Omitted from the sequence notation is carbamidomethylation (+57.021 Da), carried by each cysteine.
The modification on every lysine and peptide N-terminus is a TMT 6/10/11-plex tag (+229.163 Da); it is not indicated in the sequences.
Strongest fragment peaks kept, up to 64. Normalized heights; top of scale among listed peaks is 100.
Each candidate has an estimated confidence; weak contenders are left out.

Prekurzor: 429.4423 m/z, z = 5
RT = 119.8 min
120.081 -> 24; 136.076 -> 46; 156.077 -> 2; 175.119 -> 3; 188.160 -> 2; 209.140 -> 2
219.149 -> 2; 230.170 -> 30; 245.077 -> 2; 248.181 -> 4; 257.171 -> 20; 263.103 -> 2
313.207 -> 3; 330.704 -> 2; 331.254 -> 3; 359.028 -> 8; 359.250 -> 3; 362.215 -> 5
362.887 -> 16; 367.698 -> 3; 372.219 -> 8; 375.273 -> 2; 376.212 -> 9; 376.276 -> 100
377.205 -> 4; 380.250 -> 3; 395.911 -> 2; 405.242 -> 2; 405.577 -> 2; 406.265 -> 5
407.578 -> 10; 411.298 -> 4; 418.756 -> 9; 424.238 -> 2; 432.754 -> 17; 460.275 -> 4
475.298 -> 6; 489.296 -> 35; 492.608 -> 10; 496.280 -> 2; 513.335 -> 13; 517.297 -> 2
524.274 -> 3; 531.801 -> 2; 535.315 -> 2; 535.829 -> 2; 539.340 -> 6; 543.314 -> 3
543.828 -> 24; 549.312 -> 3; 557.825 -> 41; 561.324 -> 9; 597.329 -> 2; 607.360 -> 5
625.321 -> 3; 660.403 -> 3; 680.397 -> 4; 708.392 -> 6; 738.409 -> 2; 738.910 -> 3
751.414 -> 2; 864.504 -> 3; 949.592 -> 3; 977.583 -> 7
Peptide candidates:
1) NRNHLLHVFDEYK | confident
Modified residues: only the fixed ones
Precursor mass error: +0.5 ppm
Explained intensity: 65%
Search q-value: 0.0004
Organism: Homo sapiens
Observed mass: 2142.175 Da
Peaks accounted for: 120.081 is immonium F, 136.076 is immonium Y, 230.170 is tag ion, 245.077 is int. DE, 263.103 is int. FD, 359.250 is y1-17, 367.698 is b4-17^2, 372.219 is b7^3, 376.212 is b4^2, 376.276 is y1, 405.242 is b8^3, 405.577 is b8^3 M+1, 424.238 is b5-17^2, 432.754 is b5^2, 489.296 is b6^2, 492.608 is b10^3, 539.340 is y2, 549.312 is b7-17^2, 557.825 is b7^2, 597.329 is b3-17, 607.360 is b8^2, 738.409 is b10^2, 738.910 is b10^2 M+1, 751.414 is b4, 864.504 is b5, 949.592 is a6, 977.583 is b6

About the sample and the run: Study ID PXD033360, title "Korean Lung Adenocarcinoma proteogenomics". The sample is from Homo sapiens. Experimental condition: material: lung tissue; clinical group: never-smoker lung adenocarcinoma without EGFR or ALK alteration; extract: tryptic peptides, high-pH reversed-phase fraction, global proteome; fraction: 22. Proteolysis was carried out with trypsin. Instrument = Q Exactive; fragmentation = HCD.